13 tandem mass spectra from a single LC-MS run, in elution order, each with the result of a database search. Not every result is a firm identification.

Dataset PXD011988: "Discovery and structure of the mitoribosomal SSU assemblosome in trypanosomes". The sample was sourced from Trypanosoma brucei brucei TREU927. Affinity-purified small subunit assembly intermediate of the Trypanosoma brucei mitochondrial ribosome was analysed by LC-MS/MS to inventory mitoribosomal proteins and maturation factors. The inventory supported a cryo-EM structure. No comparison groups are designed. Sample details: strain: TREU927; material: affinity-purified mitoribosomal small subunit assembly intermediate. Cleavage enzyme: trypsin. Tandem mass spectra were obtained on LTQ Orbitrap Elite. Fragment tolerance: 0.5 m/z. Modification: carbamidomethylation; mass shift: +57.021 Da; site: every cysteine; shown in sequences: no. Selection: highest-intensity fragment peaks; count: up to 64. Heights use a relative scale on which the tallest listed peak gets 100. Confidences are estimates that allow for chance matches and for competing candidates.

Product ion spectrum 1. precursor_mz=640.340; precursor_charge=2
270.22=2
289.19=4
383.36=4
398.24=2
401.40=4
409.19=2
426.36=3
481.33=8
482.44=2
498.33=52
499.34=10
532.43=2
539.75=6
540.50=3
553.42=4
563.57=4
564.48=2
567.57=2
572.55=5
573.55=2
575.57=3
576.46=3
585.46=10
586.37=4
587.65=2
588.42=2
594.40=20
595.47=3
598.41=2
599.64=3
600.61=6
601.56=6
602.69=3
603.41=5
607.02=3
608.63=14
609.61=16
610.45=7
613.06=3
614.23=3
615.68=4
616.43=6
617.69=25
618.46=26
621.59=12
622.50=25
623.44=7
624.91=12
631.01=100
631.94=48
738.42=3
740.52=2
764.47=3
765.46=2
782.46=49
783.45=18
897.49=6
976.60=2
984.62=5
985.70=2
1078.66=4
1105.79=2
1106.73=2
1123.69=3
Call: RILN[Deamidated]TYTAGNR (prob. 98%)
Organism: Trypanosoma brucei
Order not shown by the fragments: T5-G9, N10-R11
Labelled peaks:
- 289.19: y2
- 782.46: y7
- 897.49: y8
- 1123.69: y10
- 270.22: b2
- 383.36: b3
- 498.33: b4
- 764.47: y7-H2O
- 481.33: b4-NH3
- 631.01: prec-H2O++
- 482.44: b4-NH3 13C
- 499.34: b4 13C
- 783.45: y7 13C

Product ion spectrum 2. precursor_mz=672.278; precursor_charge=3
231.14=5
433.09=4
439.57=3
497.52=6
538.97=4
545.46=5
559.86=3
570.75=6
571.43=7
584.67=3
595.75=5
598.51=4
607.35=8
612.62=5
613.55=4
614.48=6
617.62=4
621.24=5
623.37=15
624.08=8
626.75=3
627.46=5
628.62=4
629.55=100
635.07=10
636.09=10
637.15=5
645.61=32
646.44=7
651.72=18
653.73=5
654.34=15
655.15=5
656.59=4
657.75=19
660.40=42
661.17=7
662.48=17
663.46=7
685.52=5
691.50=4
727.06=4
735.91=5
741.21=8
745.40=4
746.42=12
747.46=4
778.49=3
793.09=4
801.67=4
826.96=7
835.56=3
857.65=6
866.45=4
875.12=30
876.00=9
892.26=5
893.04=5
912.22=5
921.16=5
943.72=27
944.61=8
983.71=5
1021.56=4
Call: ETAGTGHAFACEAEAEVAR and a calcium ion in place of two protons (+37.947 Da), position not fixed by the fragments (prob. 90%)
Organism: Trypanosoma brucei
Labelled peaks:
- 745.40: y7
- 645.61: y11++
- 778.49: y14++
- 893.04: y17++
- 943.72: y18++
- 629.55: y18+++
- 231.14: b2
- 654.34: b7
- 735.91: b14++
- 623.37: y18-H2O+++
- 662.48: b13-H2O++
- 636.09: b12++ or b7-H2O
- 655.15: b7 13C

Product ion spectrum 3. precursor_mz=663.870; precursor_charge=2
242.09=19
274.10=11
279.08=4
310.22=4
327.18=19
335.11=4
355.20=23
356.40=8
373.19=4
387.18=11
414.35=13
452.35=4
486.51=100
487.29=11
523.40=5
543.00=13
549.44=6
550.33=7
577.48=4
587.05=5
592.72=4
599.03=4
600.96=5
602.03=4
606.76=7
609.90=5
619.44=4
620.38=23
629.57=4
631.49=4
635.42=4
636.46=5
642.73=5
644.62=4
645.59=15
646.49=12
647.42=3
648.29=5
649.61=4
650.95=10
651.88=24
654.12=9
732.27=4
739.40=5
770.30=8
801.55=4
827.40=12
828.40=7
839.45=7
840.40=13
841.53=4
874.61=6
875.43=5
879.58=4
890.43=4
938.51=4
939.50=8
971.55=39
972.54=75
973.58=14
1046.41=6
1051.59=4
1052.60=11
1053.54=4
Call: AGLLPPSLTQNSK picked at isotope +1 (prob. 25%); alternatively AGLLPPSLTQN[Deamidated]SK (prob. 5%)
Labelled peaks under the best match:
- 971.55: y9
- 486.51: y9++
- 543.00: y10++
- 242.09: b3
- 355.20: b4
- 452.35: b5
- 549.44: b6
- 636.46: b7
- 327.18: a4
- 654.12: prec-H2O++

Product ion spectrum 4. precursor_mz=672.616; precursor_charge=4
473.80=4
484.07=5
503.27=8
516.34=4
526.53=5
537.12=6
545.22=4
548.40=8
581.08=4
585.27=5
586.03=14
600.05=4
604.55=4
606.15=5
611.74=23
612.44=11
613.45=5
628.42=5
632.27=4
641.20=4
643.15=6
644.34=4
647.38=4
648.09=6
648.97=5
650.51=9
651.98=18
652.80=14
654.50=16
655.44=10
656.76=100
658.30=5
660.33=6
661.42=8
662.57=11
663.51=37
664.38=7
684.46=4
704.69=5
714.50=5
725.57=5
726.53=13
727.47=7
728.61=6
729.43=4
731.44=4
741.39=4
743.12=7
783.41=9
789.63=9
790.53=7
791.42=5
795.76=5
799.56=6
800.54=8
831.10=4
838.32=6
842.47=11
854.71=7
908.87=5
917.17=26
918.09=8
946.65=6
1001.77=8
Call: RVPM[Oxidation]LLKPQQGGQQYFNHFLIR picked at isotope +1 (prob. 90%)
Organism: Trypanosoma brucei
Order not shown by the fragments: R1-L6, P8-G12, N17-H18, F19-R22
Labelled peaks:
- 548.40: y4
- 799.56: y6
- 946.65: y7
- 917.17: y15++
- 611.74: y15+++
- 654.50: y16+++
- 726.53: b6
- 661.42: b12++
- 789.63: b14++
- 727.47: b6 13C

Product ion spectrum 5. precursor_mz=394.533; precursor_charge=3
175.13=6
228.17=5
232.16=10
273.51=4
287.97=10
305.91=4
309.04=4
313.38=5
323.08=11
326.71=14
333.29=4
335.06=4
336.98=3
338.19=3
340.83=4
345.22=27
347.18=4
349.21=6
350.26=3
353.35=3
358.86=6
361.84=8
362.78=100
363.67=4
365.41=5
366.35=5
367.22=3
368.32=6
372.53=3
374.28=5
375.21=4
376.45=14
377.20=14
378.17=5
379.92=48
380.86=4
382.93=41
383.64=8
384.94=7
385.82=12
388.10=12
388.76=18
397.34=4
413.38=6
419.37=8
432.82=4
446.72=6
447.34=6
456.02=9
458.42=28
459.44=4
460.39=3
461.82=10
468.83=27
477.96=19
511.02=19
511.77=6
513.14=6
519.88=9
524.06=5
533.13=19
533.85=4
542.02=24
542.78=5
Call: VQELTDLLGR with a calcium ion in place of two protons (+37.947 Da) (unlocalised) (prob. 90%)
Organism: Trypanosoma brucei
Labelled peaks:
- 175.13: y1
- 232.16: y2
- 345.22: y3
- 458.42: y4
- 477.96: y8++
- 542.02: y9++
- 228.17: b2
- 362.78: b6++
- 388.76: prec-H2O+++
- 459.44: y4 13C

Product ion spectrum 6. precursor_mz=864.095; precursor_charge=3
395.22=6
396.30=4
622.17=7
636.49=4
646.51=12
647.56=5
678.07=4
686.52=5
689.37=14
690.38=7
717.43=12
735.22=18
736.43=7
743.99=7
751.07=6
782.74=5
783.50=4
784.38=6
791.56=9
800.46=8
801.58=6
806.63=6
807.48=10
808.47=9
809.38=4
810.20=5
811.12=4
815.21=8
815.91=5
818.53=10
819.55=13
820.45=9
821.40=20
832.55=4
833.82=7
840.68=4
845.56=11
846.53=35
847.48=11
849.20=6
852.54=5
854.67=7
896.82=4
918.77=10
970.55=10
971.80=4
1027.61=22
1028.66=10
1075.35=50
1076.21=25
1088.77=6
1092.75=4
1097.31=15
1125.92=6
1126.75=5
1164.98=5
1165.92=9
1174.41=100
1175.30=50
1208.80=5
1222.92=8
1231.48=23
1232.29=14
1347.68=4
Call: KNPTPSEWYDESKGPLNPNFLR picked at isotope +1 (prob. 80%); alternatively KNPTPSEWYDESKGPLN[Deamidated]PNFLR (prob. 10%); alternatively KNPTPSEWYDESKGPLNPN[Deamidated]FLR (prob. 5%)
The extra dalton could be deamidation or an isotope peak.
Organism: Trypanosoma brucei
Labelled peaks under the best match:
- 646.51: y5
- 970.55: y8
- 1027.61: y9
- 622.17: y11++
- 686.52: y12++
- 743.99: y13++
- 918.77: y15++
- 1075.35: y18++
- 1174.41: y20++
- 1231.48: y21++
- 821.40: y21+++
- 1347.68: b11
- 647.56: y5 13C
- 1028.66: y9 13C

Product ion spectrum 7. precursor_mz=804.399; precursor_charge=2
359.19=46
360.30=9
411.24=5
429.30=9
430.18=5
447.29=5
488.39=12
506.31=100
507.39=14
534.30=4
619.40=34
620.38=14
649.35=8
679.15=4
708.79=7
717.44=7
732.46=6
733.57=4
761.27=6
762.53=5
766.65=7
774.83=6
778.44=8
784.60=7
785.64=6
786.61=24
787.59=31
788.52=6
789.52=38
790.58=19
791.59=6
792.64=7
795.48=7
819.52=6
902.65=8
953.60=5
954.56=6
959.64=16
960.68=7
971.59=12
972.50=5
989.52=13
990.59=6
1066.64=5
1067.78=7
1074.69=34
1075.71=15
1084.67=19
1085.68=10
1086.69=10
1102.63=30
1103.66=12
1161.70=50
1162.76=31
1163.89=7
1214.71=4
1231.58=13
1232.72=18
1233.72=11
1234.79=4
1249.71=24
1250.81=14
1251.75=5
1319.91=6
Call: SSNSASN[Deamidated]GIGIIFPDK (prob. 99%)
Organism: Trypanosoma brucei
Order not shown by the fragments: N3-S4, P14-K16
Labelled peaks:
- 506.31: y4
- 619.40: y5
- 732.46: y6
- 789.52: y7
- 902.65: y8
- 959.64: y9
- 1074.69: y10
- 1161.70: y11
- 1232.72: y12
- 717.44: y14++
- 447.29: b5
- 534.30: b6
- 649.35: b7
- 819.52: b9
- 989.52: b11
- 1102.63: b12
- 1249.71: b13
- 488.39: y4-H2O
- 1214.71: y12-H2O
- 429.30: b5-H2O
- 971.59: b11-H2O
- 1084.67: b12-H2O
- 1231.58: b13-H2O
- 359.19: y3 or b4-NH3
- 795.48: prec-H2O++
- 507.39: y4 13C
- 620.38: y5 13C
- 790.58: y7 13C
- 960.68: y9 13C
- 990.59: b11 13C
- 1075.71: y10 13C
- 1085.68: b12-H2O 13C
- 1103.66: b12 13C
- 1162.76: y11 13C
- 1233.72: y12 13C
- 1250.81: b13 13C

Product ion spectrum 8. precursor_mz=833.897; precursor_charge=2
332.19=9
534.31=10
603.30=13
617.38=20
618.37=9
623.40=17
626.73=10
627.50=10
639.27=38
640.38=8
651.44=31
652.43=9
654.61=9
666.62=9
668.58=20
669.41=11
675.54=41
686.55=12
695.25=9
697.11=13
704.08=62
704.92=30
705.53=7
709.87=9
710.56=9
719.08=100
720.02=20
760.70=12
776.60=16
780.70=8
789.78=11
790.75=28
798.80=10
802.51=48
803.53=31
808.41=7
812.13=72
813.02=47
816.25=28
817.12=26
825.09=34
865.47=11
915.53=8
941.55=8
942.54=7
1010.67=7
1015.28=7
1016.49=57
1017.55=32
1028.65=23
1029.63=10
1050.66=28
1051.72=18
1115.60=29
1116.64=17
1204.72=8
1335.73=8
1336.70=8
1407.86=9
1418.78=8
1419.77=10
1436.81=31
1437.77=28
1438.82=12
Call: no peptide assigned

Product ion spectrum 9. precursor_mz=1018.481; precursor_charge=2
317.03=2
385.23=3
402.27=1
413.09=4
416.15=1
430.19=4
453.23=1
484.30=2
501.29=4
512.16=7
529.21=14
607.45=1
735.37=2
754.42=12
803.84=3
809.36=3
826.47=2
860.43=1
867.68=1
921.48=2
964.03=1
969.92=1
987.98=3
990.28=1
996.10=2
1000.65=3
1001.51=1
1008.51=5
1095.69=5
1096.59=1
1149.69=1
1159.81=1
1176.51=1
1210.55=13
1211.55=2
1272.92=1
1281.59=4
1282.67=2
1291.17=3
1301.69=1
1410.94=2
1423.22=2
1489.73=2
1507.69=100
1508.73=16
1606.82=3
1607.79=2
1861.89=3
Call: ANMLVPEAN[Deamidated]SSWQGDFIR (prob. 95%)
Organism: Trypanosoma brucei
Order not shown by the fragments: A1-L4, P6-E7, Q13-I17
Labelled peaks:
- 735.37: y6
- 921.48: y7
- 1008.51: y8
- 1095.69: y9
- 1210.55: y10
- 1281.59: y11
- 1507.69: y13
- 754.42: y13++
- 1606.82: y14
- 803.84: y14++
- 430.19: b4
- 529.21: b5
- 826.47: b8
- 1861.89: b17
- 1489.73: y13-H2O
- 413.09: b4-NH3
- 512.16: b5-NH3
- 809.36: b8-NH3
- 501.29: a5
- 1096.59: y9 13C
- 1211.55: y10 13C
- 1282.67: y11 13C
- 1508.73: y13 13C
- 1607.79: y14 13C

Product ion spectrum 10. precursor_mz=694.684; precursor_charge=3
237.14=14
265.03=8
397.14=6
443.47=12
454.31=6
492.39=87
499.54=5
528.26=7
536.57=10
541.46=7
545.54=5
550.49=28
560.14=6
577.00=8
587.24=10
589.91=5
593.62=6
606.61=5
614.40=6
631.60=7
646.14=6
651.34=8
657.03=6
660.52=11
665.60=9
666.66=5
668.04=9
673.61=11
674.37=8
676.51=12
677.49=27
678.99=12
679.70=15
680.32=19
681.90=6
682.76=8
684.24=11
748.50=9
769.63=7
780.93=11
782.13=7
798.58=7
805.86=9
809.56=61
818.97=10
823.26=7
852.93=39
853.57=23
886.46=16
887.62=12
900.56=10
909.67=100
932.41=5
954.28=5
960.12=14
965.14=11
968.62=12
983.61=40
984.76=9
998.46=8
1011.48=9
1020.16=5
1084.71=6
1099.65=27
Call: YTLSPWDITPPEDSVVLK and a sodium ion in place of a proton (+21.982 Da), position not fixed by the fragments (prob. 90%)
Organism: Trypanosoma brucei
Labelled peaks:
- 545.54: y5
- 660.52: y6
- 886.46: y8
- 983.61: y9
- 492.39: y9++
- 1084.71: y10
- 668.04: y12++
- 809.56: y14++
- 852.93: y15++
- 909.67: y16++
- 960.12: y17++
- 265.03: b2
- 748.50: b6
- 998.46: b8
- 1099.65: b9
- 550.49: b9++
- 769.63: b13++
- 968.62: b17++
- 900.56: y16-H2O++
- 541.46: b9-H2O++
- 589.91: b10-H2O++
- 237.14: a2
- 984.76: y9 13C

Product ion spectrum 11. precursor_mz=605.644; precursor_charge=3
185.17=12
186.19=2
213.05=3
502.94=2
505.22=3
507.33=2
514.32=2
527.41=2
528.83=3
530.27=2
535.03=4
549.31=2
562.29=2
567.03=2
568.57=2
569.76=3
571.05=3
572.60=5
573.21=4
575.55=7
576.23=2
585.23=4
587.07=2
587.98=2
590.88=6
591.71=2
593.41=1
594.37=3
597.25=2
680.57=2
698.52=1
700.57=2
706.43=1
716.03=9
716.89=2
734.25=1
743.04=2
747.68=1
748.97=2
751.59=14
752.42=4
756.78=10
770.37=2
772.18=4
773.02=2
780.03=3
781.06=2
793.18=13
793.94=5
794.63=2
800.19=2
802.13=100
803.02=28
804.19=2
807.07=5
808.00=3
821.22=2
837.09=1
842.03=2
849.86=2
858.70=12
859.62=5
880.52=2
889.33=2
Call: no reliable match

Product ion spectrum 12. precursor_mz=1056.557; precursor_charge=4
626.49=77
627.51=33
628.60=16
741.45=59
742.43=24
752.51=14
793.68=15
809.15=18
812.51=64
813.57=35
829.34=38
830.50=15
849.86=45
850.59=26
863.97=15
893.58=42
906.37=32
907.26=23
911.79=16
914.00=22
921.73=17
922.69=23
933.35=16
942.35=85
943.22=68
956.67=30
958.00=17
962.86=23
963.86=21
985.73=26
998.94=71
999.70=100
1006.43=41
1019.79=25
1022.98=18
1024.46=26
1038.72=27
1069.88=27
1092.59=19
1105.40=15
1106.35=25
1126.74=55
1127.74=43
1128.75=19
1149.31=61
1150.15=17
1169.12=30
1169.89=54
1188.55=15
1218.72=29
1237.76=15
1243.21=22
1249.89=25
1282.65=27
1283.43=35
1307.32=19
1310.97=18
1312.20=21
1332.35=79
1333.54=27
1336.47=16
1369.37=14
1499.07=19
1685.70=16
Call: YFAPDFEISPWIWYPGDIVEVVSGEGIGQRGTIIAVIK picked at isotope +1 (prob. 30%)
Labelled peaks:
- 1069.88: y21++
- 741.45: b6
- 1149.31: b19++
- 742.43: b6 13C

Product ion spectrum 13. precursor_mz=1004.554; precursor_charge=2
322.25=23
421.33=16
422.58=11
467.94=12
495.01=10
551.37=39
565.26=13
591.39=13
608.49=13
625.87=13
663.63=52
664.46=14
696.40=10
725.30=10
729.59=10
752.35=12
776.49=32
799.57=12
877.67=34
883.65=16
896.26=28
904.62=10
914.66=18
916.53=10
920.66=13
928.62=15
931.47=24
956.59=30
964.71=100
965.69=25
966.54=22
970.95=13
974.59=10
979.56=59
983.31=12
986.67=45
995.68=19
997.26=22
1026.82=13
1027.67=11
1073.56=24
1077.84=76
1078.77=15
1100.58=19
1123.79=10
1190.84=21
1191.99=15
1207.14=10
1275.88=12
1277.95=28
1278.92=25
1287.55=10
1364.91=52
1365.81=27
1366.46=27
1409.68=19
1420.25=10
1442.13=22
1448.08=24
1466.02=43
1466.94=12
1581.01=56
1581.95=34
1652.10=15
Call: LSNLN[Deamidated]TSSLLSTILEVFR (prob. 85%); alternatively LSN[Deamidated]LNTSSLLSTILEVFR (prob. 10%)
The doubt is over which residue is modified.
Organism: Trypanosoma brucei
Order not shown by the fragments: L1-S2, N3-L4, L14-E15, F17-R18
Labelled peaks under the best match:
- 322.25: y2
- 421.33: y3
- 663.63: y5
- 776.49: y6
- 877.67: y7
- 964.71: y8
- 1077.84: y9
- 1190.84: y10
- 1277.95: y11
- 1364.91: y12
- 1466.02: y13
- 1581.01: y14
- 904.62: y16++
- 931.47: b9
- 914.66: b9-NH3
- 1026.82: b10-H2O
- 995.68: prec-H2O++
- 664.46: y5 13C
- 965.69: y8 13C
- 1078.77: y9 13C
- 1191.99: y10 13C
- 1278.92: y11 13C
- 1365.81: y12 13C
- 1466.94: y13 13C
- 1581.95: y14 13C